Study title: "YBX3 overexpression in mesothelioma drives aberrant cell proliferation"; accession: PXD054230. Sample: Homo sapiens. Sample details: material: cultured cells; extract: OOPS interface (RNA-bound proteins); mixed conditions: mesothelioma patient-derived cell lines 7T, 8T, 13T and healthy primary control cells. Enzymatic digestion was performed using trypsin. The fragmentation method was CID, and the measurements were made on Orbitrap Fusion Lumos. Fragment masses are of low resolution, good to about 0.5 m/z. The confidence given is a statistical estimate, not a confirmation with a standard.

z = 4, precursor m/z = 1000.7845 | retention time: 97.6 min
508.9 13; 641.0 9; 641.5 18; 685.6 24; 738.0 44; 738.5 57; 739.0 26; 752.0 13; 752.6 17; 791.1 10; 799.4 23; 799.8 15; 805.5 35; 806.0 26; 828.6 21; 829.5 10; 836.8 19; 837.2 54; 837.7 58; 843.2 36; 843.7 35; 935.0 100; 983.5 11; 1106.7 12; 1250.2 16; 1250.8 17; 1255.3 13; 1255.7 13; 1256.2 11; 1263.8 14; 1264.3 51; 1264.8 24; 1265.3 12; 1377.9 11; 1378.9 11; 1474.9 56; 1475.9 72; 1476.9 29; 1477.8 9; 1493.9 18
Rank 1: [TMTpro]-AVPIPPHPIYIPPSMMEHTLPPPPSGLPFNAQPR, probability 60%; other, probability 40%
Precursor neutral mass: 3999.109 Da
Labelled peaks:
508.9	b7 2+
641.0	y12 2+
685.6	b4
738.0	y14 2+
752.0	b11 2+
805.5	b19 3+
843.2	b20 3+
1263.8	b20 2+
1377.9	y13
1378.9	y13 M+1
1474.9	y14